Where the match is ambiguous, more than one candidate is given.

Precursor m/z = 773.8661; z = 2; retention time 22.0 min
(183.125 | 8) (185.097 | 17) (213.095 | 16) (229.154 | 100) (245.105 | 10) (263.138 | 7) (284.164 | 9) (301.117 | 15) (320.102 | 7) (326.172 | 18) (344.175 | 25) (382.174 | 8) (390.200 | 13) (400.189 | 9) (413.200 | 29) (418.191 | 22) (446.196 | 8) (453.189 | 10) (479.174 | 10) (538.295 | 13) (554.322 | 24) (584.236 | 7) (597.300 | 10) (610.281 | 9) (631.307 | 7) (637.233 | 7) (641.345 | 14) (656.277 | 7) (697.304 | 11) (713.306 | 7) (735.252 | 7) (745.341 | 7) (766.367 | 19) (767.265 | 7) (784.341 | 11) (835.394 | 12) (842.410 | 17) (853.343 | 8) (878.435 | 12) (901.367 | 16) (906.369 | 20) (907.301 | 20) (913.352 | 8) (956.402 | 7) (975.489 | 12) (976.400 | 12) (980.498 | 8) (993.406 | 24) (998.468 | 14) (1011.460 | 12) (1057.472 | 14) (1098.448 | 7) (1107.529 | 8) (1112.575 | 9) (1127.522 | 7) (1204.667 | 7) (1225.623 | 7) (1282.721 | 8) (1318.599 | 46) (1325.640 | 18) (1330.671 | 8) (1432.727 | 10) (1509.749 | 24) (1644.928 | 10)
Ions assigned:
| m/z | ion |
|---|---|
| 229.15 | y2 |
| 344.18 | y3 |
| 554.32 | y5 |
| 641.35 | y6 |
| 418.19 | b5 |
| 906.37 | b10 |
| 993.41 | b11 |
| 1318.60 | b14 |
| 326.17 | y3-H2O |
| 301.12 | b4-H2O |
| 400.19 | b5-H2O |
| 976.40 | b11-NH3 |
| 390.20 | a5 |
| 413.20 | internal-SPLD |
Proposed sequence: SSSGVSTNDASPLDPI
Certainty: 0.90
Not ruled out: -
Modified residues: none
Calculated monoisotopic mass: 1545.7158 Da
From protein: Kinase D-interacting substrate of 220 kDa (KIDINS220, Q9ULH0)
Protein positions: 1461-1476
Measured neutral mass: 1545.718 Da
Order not fixed by the main ion series: S1-V5, S6-A10, P12-L13, P15-I16

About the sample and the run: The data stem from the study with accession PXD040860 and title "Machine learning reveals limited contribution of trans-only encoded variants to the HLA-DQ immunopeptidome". Organism: Homo sapiens. Recorded for this sample: run type: fraction series; strain: IHW09093; material: HLA-homozygous B lymphoblastoid cells; medium: RPMI with 15% fetal bovine serum and sodium pyruvate; extract: HLA-DQ-bound peptides (SPVL3 antibody affinity eluate); fraction: RP-HPLC fraction 21. No protease digestion was performed before the peptides were measured. Instrument of acquisition: TripleTOF 5600.